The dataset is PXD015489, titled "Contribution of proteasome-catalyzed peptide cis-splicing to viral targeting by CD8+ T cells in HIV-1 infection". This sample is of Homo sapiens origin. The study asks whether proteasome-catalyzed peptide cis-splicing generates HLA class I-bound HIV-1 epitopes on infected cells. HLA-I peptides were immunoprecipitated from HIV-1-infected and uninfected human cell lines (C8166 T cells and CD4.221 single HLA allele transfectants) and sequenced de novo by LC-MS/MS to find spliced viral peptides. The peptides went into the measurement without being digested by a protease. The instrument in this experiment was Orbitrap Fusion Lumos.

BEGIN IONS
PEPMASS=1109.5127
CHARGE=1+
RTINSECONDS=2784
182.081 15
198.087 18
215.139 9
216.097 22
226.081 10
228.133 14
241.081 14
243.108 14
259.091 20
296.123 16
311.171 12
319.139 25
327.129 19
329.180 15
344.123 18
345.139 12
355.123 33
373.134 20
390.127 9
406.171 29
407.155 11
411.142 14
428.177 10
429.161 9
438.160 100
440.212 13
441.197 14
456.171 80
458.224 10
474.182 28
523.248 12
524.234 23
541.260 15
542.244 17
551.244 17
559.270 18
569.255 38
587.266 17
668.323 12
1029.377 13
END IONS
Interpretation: EENTLVQNY [very high, 99%]
Molecular formula: C47H72N12O19 | Precursor error: +1.6 ppm | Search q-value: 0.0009 | Species: Homo sapiens | Observed mass: 1108.505 Da
Identified fragments: 182.081 = y1, 259.091 = b2, 296.123 = y2, 311.171 = internal-NTL-H2O, 329.180 = internal-NTL, 345.139 = a3, 373.134 = b3, 406.171 = y3-H2O, 456.171 = b4-H2O, 458.224 = internal-ENTL, 474.182 = b4, 523.248 = y4, 559.270 = a5, 569.255 = b5-H2O, 587.266 = b5, 668.323 = b6-H2O